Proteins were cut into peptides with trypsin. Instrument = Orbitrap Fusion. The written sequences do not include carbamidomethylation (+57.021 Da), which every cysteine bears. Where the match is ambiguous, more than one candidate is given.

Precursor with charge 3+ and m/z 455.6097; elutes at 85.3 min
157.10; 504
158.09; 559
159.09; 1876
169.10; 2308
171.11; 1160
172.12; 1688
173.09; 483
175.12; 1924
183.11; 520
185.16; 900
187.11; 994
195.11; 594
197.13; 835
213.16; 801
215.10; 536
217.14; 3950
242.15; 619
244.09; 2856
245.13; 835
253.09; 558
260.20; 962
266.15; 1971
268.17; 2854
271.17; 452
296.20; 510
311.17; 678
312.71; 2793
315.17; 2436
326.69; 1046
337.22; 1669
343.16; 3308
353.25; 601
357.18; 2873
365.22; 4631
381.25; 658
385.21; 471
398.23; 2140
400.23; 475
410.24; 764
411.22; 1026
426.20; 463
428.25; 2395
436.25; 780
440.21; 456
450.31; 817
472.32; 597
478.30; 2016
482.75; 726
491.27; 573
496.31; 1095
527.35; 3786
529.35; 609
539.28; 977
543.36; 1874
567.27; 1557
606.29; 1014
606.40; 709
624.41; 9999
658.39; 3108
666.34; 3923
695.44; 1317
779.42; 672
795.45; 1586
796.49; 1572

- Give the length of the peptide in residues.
  It has 14 residues.

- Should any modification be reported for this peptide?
  No, there is none to report.

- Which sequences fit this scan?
  IGADVITAPPAVIK
P(correct): 99%

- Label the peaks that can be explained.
  - y6, 624.41
- PPAV internal, 365.22
- y5, 527.35
- GADV internal, 343.16
- b4, 357.18
- GAD internal, 244.09
- PAV internal, 268.17
- y6(2+), 312.71
- PPAVI internal, 478.30
- APP internal, 266.15
- y8, 796.49
- y7, 695.44
- b2, 171.11
- y10-NH3(2+), 496.31
- y2, 260.20
- PAVI internal, 381.25
- b3, 242.15
Likely also present: GVDDWHDAIALR, charge 3, m/z 456.56; its peaks: b2 157.10, y1 175.12, y4 472.32, y5 543.36, y6 658.39, y7 795.45